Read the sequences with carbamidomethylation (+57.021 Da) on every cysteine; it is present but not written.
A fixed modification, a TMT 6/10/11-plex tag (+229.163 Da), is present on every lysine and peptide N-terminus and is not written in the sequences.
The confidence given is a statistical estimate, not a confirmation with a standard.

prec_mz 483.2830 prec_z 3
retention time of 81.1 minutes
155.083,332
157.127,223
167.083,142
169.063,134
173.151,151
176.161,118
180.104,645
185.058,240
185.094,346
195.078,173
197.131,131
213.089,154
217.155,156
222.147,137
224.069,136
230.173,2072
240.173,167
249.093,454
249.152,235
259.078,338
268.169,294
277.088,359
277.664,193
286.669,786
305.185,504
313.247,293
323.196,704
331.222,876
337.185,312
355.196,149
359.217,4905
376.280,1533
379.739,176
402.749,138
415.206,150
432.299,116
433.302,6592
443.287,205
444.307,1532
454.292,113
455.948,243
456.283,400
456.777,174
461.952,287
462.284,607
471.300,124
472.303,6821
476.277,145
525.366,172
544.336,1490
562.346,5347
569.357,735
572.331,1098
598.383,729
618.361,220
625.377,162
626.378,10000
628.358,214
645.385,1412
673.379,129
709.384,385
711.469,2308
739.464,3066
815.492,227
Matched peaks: {"376.280": "y1", "433.302": "y2", "217.155": "y2 2+", "562.346": "y3", "709.384": "y4", "355.196": "y4 2+", "359.217": "b1", "472.303": "b2", "569.357": "b3", "626.378": "b4", "739.464": "b5", "544.336": "y3-H2O", "645.385": "y4-CH4SO", "323.196": "y4-CH4SO 2+", "815.492": "y6-CH4SO", "454.292": "b2-H2O", "331.222": "a1", "444.307": "a2", "598.383": "a4", "711.469": "a5", "461.952": "p-CH4SO 3+", "155.083": "PG internal", "249.093": "M(ox)E-CO internal", "259.078": "M(ox)E-H2O internal", "268.169": "IPG internal", "277.088": "M(ox)E internal", "415.206": "PGLM(ox) internal", "230.173": "whole tag"}
Peptide call: EIPGLM(ox)EGK (almost certain, 99%)
Mods: oxidation on M6
Precursor mass error: +7.8 ppm
Matched intensity: 85%
Bonds covered: 8 of 8
From protein: Putative K(+)-stimulated pyrophosphate-energized sodium pump (hppA, B8FXV7)
Residues: 535-543
Protein's organism: Desulfitobacterium hafniense
Measured neutral mass: 1446.827 Da
Residues the ladder does not order: none

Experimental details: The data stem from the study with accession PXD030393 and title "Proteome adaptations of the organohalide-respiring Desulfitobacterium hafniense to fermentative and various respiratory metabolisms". The sample under study is from Desulfitobacterium hafniense DCB-2. Experimental condition: strain: DCB-2; material: cells; extract: OFF-Gel peptide fraction; fraction: 02. Enzyme: trypsin. Spectra from Orbitrap Fusion Lumos, fragmentation method HCD.